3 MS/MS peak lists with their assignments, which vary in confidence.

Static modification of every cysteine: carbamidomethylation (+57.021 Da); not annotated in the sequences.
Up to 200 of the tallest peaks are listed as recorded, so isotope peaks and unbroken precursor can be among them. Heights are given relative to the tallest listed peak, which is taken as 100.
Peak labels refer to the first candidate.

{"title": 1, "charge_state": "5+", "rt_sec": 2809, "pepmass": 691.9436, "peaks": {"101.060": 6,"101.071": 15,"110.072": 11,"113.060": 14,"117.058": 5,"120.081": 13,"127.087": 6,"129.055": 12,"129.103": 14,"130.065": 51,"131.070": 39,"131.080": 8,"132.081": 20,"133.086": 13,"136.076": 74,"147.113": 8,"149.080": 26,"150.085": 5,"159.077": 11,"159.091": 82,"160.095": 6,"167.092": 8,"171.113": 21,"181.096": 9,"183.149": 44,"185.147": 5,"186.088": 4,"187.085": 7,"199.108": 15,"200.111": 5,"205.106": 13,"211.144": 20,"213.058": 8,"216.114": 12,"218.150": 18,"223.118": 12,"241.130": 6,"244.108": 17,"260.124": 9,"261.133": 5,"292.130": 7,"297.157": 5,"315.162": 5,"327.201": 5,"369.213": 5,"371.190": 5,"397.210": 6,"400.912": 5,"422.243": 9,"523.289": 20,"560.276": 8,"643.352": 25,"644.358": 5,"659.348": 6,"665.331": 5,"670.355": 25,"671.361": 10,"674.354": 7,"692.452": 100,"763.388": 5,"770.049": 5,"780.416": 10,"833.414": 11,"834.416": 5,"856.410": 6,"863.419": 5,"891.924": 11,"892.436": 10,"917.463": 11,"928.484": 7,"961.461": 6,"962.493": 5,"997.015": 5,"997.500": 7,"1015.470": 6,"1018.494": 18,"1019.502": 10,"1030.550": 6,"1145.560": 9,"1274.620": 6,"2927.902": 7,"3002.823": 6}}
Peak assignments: 147.113 [y1 +K]; 218.150 [y2 +A]; 167.092 [y3++ +D]; 643.352 [y6 +PRG]; 780.416 [y7 +H]; 917.463 [y8 +H]; 1030.550 [y9 +I]; 1145.560 [y10 +D]; 856.410 [y16++]; 891.924 [y17++ +A]; 997.015 [y19++ +PI]; 199.108 [b2 +TP]; 523.289 [b6]; 670.355 [b7 +F]; 833.414 [b8 +Y]; 961.461 [b9 +Q]; 1018.494 [b10 +G]; 129.103 [y1-H2O]; 315.162 [y3-H2O]; 187.085 [y4-NH3++]; 763.388 [y7-NH3]; 181.096 [b2-H2O]; 171.113 [a2]; 131.080 [internal-SA-CO]; 159.077 [internal-SA]; 183.149 [internal-PI-CO]; 186.088 [internal-QG]; 211.144 [internal-PI]; 216.114 [internal-GW-CO]; 244.108 [internal-GW]; 260.124 [internal-SAT]; 292.130 [internal-YQ]; 397.210 [internal-PIAN[Deamidated]]; 101.071 [immonium Q]; 110.072 [immonium H]; 120.081 [immonium F]; 136.076 [immonium Y]; 159.091 [immonium W]; 160.095 [immonium W iso1]; 200.111 [b2 iso1]; 644.358 [y6 iso1]; 671.361 [b7 iso1]; 834.416 [b8 iso1]; 1019.502 [b10 iso1]
Call: TPPAGVFYQGWSATPIAN[Deamidated]GSLGHDIHHPRGDAK
Match confidence: good
Mods: deamidation on N18

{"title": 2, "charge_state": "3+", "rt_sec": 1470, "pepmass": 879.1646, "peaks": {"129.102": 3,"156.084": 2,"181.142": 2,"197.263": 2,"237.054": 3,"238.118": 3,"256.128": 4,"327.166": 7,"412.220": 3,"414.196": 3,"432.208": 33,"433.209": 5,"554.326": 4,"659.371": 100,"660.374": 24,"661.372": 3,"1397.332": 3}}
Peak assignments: -
Call: not identified

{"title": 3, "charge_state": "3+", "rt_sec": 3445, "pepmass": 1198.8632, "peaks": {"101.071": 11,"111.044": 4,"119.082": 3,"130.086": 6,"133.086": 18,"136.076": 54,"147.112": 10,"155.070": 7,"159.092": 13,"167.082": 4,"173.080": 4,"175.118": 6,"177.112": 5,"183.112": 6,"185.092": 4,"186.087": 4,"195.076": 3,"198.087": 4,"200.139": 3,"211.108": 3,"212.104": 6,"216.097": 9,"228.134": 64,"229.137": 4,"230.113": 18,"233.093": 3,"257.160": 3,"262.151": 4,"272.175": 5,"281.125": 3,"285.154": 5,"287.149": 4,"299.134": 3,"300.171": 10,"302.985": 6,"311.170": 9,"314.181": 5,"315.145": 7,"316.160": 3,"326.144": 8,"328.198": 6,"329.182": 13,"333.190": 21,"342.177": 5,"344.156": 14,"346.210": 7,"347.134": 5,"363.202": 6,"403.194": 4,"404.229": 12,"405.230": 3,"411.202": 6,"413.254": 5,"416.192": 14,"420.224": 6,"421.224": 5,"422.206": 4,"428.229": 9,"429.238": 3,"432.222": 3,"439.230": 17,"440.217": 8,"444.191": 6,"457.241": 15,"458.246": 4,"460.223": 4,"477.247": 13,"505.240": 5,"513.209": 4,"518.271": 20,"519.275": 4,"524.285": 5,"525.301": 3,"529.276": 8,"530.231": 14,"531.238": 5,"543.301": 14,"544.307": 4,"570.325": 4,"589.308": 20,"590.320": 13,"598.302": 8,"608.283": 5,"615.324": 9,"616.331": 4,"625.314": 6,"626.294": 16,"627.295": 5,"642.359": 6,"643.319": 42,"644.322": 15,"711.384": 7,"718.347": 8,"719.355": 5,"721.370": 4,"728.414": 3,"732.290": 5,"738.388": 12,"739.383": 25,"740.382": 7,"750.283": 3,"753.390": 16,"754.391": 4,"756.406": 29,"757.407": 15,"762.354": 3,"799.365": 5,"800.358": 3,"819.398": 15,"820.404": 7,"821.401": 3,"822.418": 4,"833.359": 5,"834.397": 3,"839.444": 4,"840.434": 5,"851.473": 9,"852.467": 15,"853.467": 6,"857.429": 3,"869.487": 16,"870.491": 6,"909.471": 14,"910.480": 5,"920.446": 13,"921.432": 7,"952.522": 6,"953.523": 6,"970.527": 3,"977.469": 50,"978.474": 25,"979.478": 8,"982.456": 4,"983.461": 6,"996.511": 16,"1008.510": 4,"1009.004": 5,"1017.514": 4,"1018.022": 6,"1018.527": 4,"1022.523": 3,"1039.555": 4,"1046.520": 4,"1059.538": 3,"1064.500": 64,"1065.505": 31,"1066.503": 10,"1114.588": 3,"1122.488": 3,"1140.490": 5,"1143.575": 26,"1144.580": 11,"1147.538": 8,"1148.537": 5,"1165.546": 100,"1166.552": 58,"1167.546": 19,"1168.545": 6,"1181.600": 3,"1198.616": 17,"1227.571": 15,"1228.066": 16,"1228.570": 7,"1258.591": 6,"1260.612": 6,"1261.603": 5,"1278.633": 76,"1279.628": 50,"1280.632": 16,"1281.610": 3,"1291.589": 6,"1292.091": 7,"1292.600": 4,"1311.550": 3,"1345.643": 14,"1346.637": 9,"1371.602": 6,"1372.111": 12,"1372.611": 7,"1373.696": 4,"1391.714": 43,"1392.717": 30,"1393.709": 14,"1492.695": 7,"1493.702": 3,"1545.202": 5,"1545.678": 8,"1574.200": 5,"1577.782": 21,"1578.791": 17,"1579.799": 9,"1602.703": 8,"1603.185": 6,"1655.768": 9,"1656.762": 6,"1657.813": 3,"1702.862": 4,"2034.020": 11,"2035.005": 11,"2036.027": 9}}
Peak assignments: 175.118 [y1 +R]; 262.151 [y2 +S]; 590.320 [y5 +SQI]; 753.390 [y6 +Y]; 852.467 [y7 +V]; 909.471 [y8 +G]; 996.511 [y9 +S]; 1143.575 [y10 +F]; 1258.591 [y11 +D]; 1345.643 [y12 +S]; 1492.695 [y13 +F]; 1655.768 [y14 +Y]; 1372.111 [y24++]; 1545.678 [y27++ +PSY]; 1574.200 [y28++ +G]; 1602.703 [y29++ +G]; 228.134 [b3 +GGL]; 505.240 [b6 +YGG]; 1140.490 [b12]; 287.149 [y5-NH3++]; 819.398 [y14-H2O++]; 1122.488 [b12-H2O]; 200.139 [a3]; 477.247 [a6]; 212.104 [internal-GGP]; 299.134 [internal-GGPS]; 311.170 [internal-SQI-H2O]; 329.182 [internal-SQI]; 101.071 [immonium Q]; 136.076 [immonium Y]; 229.137 [b3 iso1]; 754.391 [y6 iso1]; 853.467 [y7 iso1]; 910.480 [y8 iso1]; 1144.580 [y10 iso1]; 1346.637 [y12 iso1]; 1372.611 [y24++ iso1]; 1493.702 [y13 iso1]; 1656.762 [y14 iso1]
Call: GGLYGGPSYCGAPTSQRN[Deamidated]DYFSDFSGVYSQISR
Match confidence: tentative
Other possibilities: GGLYGGPSYCGAPTSQRNDYFSDFSGVYSQISR picked at isotope +1 - speculative; GGLYGGPSYCGAPTSQ[Deamidated]RNDYFSDFSGVYSQISR - speculative

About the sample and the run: The protease here was trypsin. Instrument: Q Exactive; fragmentation: HCD.